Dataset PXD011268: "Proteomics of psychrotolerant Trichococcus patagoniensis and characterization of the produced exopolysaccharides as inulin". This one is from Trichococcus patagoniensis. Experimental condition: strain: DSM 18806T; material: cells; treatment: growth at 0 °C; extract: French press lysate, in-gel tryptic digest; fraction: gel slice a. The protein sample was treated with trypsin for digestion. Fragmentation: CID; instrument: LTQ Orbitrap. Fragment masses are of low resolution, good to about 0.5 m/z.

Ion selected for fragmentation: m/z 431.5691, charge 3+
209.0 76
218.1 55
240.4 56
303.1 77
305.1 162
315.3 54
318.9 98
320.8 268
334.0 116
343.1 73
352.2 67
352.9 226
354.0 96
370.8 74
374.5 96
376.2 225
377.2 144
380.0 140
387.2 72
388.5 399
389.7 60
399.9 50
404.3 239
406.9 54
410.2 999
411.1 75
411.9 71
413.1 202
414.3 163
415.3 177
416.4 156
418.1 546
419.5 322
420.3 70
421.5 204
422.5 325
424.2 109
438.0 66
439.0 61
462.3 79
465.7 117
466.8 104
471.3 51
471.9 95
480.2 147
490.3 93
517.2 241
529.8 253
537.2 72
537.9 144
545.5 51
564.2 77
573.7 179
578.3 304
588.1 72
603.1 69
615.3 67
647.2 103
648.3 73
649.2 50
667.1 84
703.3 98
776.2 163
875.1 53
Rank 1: M(ox)SVQKDAVLSAK (very strong)
Mods: oxidation on M1
Error: +3.8 ppm
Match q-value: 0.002
Order not fixed by the main ion series: M1-V3, Q4-K5, A11-K12
Marked peaks: 218.1 -> y2 | 305.1 -> y3 | 334.0 -> b3 | 352.2 -> y7 2+ | 352.9 -> b6 2+ | 388.5 -> b7 2+ | 418.1 -> y4 | 480.2 -> y9 2+ | 517.2 -> y5 | 573.7 -> b11 2+ or y11 2+ | 588.1 -> y6 | 703.3 -> y7 | 776.2 -> b7